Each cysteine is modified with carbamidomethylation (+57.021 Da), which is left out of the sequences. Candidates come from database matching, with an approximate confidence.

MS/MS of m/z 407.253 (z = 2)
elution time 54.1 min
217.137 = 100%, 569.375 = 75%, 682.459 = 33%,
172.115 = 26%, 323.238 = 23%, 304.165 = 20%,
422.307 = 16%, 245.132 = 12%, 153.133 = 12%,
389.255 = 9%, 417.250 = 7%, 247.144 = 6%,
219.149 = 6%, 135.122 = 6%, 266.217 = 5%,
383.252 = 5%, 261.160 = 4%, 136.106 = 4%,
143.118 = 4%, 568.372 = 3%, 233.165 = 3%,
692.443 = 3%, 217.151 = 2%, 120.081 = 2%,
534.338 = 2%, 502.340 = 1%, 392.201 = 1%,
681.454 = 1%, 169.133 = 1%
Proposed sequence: MIFVGIK[Label:13C(6)] - near certain, 99%
Mods: a heavy SILAC label on K7; Molecular formula: C33[13C]6H66N8O8S; Calculated monoisotopic mass: 812.4926 Da; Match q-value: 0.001; From protein: Cytochrome c (CYCS, P99999); Protein's organism: Homo sapiens
Peak assignments: 153.133 is y1+, 266.217 is y2+, 323.238 is y3+, 422.307 is y4+, 569.375 is y5+, 682.459 is y6+, 245.132 is b2+, 392.201 is b3+, 135.122 is y1-H2O+, 136.106 is y1-NH3+, 217.137 is a2+, 219.149 is internal-FV-CO, 233.165 is internal-IF-CO, 247.144 is internal-FV, 261.160 is internal-IF, 304.165 is internal-FVG, 417.250 is internal-IFVG, 120.081 is immonium F

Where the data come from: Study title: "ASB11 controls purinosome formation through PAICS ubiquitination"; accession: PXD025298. Organism of origin: Homo sapiens. The sample: material: kidney cells; treatment: proteasome inhibitor MG132; dose: 1 mM; time: 16 hours; medium: SILAC DMEM with 10% dialyzed fetal bovine serum; extract: K-ε-GG ubiquitin remnant peptide enrichment; method: SILAC (heavy Arg10/Lys6 vs light), Orbitrap Elite; silac mix: ASB11 overexpression (heavy) vs empty vector (light). The protease used was trypsin. For these spectra the fragmentation method was HCD.